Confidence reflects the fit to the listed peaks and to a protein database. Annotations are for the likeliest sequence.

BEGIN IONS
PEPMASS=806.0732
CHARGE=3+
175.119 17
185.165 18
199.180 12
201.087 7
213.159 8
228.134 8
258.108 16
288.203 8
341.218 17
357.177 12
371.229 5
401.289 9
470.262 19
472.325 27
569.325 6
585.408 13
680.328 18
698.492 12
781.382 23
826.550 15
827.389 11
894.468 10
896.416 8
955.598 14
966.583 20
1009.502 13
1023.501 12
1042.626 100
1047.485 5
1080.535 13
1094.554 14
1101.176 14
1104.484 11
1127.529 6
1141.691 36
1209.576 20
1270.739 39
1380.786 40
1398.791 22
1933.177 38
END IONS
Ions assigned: y1 +R 175.119 | y5 680.328 | y6 +T 781.382 | y7 +L 894.468 | y8 +E 1023.501 | y9 +A 1094.554 | b8 896.416 | b9 +L 1009.502 | b10 +A 1080.535 | b11 +E 1209.576
Candidates, best first:
1) LPLPEDC[+57.0215]ALAELAELTENYVR | near certain, 99%
Theoretical neutral mass: 2415.1992 Da | Share of listed intensity explained: 21% | Protein match: Nuclear pore complex protein Nup98-Nup96 (NEMVEDRAFT_v1g103213, A7S3D3) | Organism: Nematostella vectensis | Residues whose order the peaks leave open: L1-A8, E17-V20

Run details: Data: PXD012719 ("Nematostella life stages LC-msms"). This one is from Nematostella vectensis. Protease for the digest: trypsin. Recorded on Q Exactive. The peak lists were processed by MaxQuant, which moves fragments of known charge to their 1+ m/z.